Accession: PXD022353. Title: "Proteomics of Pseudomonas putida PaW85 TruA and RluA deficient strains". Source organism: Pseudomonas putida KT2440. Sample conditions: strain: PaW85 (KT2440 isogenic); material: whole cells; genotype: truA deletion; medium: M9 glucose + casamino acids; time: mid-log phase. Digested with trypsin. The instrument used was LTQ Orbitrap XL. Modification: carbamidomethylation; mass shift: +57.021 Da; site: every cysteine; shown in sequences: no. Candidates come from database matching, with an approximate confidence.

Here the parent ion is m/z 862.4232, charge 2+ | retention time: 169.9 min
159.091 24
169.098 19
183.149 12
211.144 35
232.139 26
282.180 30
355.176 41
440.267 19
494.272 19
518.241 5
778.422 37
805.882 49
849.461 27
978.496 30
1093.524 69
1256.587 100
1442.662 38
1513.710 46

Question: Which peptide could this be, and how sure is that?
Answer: IPAWYDEAGQVYVGR (confidence 0.99)

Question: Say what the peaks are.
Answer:
imm. W	159.091
int(PA)	169.098
a2	183.149
b2	211.144
y2	232.139
b3	282.180
int(PAW)	355.176
y4	494.272
int(PAWY)	518.241
y7	778.422
y14^2	805.882
y8	849.461
y9	978.496
y10	1093.524
y11	1256.587
y12	1442.662
y13	1513.710

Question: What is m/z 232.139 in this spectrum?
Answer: For m/z 232.139, the assignment is y2: the last 2 residues (GR), charge 1+.

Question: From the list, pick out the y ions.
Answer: y2, y4, y7, y8, y9, y10, y11, y12, y13 and y14.

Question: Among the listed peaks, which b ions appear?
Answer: b2 and b3.

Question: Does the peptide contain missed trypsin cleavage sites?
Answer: None were missed.